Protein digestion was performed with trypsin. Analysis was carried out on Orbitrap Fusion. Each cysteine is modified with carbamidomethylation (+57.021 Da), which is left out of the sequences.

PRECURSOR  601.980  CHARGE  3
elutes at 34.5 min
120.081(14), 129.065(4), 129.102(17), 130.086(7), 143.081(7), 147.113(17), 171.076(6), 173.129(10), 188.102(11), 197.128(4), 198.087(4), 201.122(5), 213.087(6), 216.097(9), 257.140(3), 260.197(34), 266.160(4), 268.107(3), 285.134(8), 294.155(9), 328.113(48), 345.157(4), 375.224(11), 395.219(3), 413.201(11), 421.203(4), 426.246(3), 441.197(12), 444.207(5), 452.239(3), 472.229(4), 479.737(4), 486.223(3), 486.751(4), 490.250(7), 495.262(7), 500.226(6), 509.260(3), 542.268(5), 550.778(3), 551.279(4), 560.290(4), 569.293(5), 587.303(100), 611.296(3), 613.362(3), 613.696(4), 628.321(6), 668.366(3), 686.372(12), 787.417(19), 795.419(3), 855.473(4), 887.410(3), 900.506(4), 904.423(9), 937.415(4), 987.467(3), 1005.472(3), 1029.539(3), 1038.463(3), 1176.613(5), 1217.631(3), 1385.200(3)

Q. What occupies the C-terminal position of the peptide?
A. K = lysine.

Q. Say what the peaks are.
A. 147.11 (y1), 260.20 (y2), 375.22 (y3), 490.25 (y4), 587.30 (y5), 294.16 (y5++), 686.37 (y6), 787.42 (y7), 900.51 (y8), 1029.54 (y9), 1176.61 (y10), 216.10 (b2), 500.23 (b4), 628.32 (b5), 904.42 (b7), 509.26 (b8++), 1217.63 (b10), 129.10 (y1-H2O), 130.09 (y1-NH3), 569.29 (y5-H2O), 668.37 (y6-H2O), 198.09 (b2-H2O), 345.16 (b3-H2O), 611.30 (b5-NH3), 887.41 (b7-NH3), 444.21 (b7-NH3++), 550.78 (b9-H2O++), 188.10 (a2), 472.23 (a4), 173.13 (TV-CO internal), 197.13 (VP internal), 201.12 (TV internal), 213.09 (PD internal), 257.14 (FH-CO internal), 266.16 (HK internal), 285.13 (FH internal), 328.11 (PDD internal), 413.20 (TVPD internal), 441.20 (PDDL internal), 542.27 (HKFE internal), 120.08 (imm F), 551.28 (b9-H2O++ M+1)

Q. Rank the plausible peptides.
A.
1. NTFHKFEITVPDDLK: 99%

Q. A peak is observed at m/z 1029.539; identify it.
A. The peak at m/z 1029.539 is assigned to y9, which represents the last 9 residues (EITVPDDLK), charge 1+.

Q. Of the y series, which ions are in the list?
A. y1, y2, y3, y4, y5, y6, y7, y8, y9 and y10.

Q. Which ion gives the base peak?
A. The peak at m/z 587.303 belongs to y5, i.e. the last 5 residues (PDDLK), charge 1+.